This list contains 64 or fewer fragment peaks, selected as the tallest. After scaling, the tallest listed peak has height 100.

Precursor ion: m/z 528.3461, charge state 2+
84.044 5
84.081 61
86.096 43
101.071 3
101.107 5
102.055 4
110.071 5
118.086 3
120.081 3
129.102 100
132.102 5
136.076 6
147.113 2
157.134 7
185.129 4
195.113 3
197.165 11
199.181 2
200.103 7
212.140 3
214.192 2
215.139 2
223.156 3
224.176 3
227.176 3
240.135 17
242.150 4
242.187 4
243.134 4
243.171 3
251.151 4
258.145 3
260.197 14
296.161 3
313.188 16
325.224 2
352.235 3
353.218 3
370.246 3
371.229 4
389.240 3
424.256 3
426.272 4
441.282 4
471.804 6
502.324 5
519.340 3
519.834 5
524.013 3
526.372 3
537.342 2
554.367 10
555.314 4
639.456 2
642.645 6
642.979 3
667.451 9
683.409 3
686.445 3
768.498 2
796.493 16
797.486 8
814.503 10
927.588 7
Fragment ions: 84.044 imm E-H2O; 84.081 imm K-NH3; 86.096 imm L/I; 101.071 imm Q; 101.107 a1; 102.055 imm E; 132.102 y1; 212.140 b4-H2O^2+; 214.192 a2; 224.176 b2-H2O; 242.187 b2; 243.171 y2-NH3; 260.197 y2; 313.188 int. IQA; 325.224 b6-H2O^2+; 352.235 b3-H2O; 353.218 b3-NH3; 370.246 b3; 371.229 y3-H2O; 389.240 y3; 424.256 b4-NH3; 426.272 int. IQAI; 441.282 b4; 502.324 y4; 519.340 precursor-H2O^2+; 519.834 precursor-NH3^2+; 526.372 a5; 537.342 b5-NH3; 554.367 b5; 639.456 a6; 667.451 b6; 686.445 y6; 768.498 a7; 796.493 b7; 814.503 y7; 927.588 y8
ID: KIQAILEKL (99%)
Formula: C49H90N12O13
Mass error: +2.5 ppm
Backbone bonds with an ion: 8 of 8
Organism: Homo sapiens

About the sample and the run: Sample from Homo sapiens. Experimental condition: run type: fraction series; strain: SK-N-MC expressing HLA-A*02:01; material: cells; health: Ewing sarcoma; treatment: interferon gamma; dose: 100 IU/mL; time: 24 h; extract: HLA class I peptides (bb7.2 immunoprecipitation); fraction: 5. The peptides were analyzed without enzymatic digestion. For these measurements the instrument was Orbitrap Fusion and fragmentation was done by HCD.